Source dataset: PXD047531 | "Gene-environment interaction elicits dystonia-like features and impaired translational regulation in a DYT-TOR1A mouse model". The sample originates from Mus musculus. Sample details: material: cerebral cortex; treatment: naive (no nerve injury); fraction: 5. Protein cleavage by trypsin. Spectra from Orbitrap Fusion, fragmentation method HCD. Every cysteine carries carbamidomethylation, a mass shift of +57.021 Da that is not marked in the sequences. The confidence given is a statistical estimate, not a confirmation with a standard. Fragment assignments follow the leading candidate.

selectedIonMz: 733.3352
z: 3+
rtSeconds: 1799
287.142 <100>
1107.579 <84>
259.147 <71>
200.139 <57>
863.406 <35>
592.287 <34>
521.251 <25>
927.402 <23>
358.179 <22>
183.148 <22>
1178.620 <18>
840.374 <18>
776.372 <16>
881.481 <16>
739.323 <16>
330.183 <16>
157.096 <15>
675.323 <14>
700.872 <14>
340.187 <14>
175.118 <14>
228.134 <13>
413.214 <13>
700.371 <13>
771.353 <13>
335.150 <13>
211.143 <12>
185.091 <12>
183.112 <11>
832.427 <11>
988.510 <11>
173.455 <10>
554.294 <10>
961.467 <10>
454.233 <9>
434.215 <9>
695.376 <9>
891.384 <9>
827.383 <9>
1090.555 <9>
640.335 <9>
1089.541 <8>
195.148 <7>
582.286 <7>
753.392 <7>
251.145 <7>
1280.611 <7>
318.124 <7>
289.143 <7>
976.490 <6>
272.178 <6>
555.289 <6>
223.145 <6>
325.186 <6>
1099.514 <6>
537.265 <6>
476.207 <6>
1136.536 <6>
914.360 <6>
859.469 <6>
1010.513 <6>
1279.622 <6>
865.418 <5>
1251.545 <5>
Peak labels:
175.118 y1 +R
335.150 y2 +C
434.215 y3 +V
521.251 y4 +S
592.287 y5 +A
739.323 y6 +M(ox)
840.374 y7 +T
927.402 y8 +S
228.134 b2 +NL
325.186 b3 +P
318.124 y2-NH3
675.323 y6-CH4SO
776.372 y7-CH4SO
863.406 y8-CH4SO
976.490 y9-CH4SO
1251.545 y11-CH4SO
200.139 a2
340.187 internal-PIE
454.233 internal-PIEN
Best hit: NLPIENTTDCLSTM(ox)ASVCR
Estimated probability: 99%
PTMs: oxidation on M14
Chemical formula: C87H148N26O34S3
Calculated mass: 2196.9813 Da
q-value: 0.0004
From protein: CYFIP-related Rac1 interactor B (Cyrib, Q921M7)
Residues: 214-232
Taxon: Mus musculus
Neutral mass: 2196.984 Da